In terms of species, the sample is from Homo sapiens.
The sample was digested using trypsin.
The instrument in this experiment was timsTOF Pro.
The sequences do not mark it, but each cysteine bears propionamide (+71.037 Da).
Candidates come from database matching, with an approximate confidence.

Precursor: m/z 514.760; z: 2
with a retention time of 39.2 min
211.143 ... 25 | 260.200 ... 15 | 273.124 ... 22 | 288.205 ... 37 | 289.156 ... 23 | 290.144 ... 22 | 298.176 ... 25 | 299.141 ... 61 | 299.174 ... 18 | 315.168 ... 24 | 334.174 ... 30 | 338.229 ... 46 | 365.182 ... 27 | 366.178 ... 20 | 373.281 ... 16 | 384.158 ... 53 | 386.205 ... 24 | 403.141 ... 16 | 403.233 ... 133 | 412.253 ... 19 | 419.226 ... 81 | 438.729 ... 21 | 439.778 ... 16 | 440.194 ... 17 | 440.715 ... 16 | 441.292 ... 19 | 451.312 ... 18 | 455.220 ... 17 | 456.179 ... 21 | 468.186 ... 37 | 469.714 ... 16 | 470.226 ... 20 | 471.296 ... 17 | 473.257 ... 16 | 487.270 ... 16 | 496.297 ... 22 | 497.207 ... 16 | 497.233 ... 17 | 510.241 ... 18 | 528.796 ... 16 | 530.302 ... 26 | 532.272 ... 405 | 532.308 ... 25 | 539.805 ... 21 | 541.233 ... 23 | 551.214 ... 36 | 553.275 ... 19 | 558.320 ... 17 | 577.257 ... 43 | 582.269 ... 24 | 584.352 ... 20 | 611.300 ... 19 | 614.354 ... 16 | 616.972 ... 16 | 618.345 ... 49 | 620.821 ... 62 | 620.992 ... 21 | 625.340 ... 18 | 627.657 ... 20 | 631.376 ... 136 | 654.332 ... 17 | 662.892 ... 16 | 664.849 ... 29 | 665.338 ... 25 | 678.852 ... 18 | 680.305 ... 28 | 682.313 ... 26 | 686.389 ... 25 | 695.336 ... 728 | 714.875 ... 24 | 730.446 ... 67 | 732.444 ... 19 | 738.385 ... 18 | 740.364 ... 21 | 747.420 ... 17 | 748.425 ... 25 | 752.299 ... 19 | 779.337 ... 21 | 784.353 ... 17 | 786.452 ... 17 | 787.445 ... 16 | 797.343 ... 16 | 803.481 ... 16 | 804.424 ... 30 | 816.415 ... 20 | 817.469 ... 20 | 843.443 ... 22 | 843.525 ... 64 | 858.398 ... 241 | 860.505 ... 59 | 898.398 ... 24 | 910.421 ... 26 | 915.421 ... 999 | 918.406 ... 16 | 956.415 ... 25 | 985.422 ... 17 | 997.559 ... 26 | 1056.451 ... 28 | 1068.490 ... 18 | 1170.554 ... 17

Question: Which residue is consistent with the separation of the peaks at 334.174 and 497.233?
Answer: Gap of 163.059 observed, consistent with residue mass 163.063 for tyrosine (Y).

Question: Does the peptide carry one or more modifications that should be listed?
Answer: No.

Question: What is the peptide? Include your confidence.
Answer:
* IGYYEIDR | high

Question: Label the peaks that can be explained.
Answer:
  273.124 y2-NH3
  290.144 y2
  334.174 b3
  384.158 GYY internal
  386.205 y3-NH3
  403.233 y3
  456.179 YYE internal
  497.233 b4
  532.272 y4
  695.336 y5
  858.398 y6
  898.398 y7-NH3
  915.421 y7
Likely co-fragmented peptide: ITSADGHIESSALLK (3+, m/z 514.61): y3 373.281, b7 682.313, y7 747.420, y8 860.505